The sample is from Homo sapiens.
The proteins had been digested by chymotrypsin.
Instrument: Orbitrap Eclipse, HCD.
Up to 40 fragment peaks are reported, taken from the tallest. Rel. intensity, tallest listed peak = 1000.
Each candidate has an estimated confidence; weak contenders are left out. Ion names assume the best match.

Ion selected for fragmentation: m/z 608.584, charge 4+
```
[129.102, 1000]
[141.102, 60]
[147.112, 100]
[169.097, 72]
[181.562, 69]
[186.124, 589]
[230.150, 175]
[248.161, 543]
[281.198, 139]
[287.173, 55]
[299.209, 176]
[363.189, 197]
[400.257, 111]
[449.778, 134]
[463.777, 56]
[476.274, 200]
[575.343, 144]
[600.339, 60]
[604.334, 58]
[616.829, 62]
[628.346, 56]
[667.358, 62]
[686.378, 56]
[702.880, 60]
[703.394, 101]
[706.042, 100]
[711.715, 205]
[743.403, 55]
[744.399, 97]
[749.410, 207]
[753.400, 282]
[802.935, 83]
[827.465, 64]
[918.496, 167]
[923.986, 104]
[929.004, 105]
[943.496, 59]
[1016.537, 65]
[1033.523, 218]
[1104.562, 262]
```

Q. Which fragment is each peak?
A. 147.112 (y1) | 248.161 (y2) | 363.189 (y3) | 476.274 (y4) | 575.343 (y5) | 703.394 (y6) | 918.496 (y9) | 1033.523 (y10) | 1104.562 (y11) | 616.829 (y12^2) | 667.358 (y13^2) | 702.880 (y14^2) | 753.400 (y15^2) | 802.935 (y16^2) | 923.986 (y18^2) | 1016.537 (y20^2) | 711.715 (y21^3) | 749.410 (y22^3) | 186.124 (b2) | 299.209 (b3) | 400.257 (b4) | 463.777 (b9^2) | 600.339 (b12^2) | 929.004 (b19^2) | 129.102 (y1-H2O) | 230.150 (y2-H2O) | 686.378 (y6-NH3) | 744.399 (y15-H2O^2) | 169.097 (b2-NH3) | 281.198 (b3-H2O) | 141.102 (b3-H2O^2) | 604.334 (precursor-NH3^4) | 287.173 (int(TGK))

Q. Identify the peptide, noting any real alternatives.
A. GKITGKNQVTATKADGGTQVIDTK
ID confidence: 99%
Could also be: none close

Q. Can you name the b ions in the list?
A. b2, b3, b4, b9, b12 and b19.

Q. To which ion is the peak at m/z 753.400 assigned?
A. Assignment for m/z 753.400: y15^2, i.e. the last 15 residues (TATKADGGTQVIDTK), charge 2+.

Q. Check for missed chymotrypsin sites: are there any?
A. None were missed.

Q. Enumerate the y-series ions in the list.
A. y1, y2, y3, y4, y5, y6, y9, y10, y11, y12, y13, y14, y15, y16, y18, y20, y21 and y22.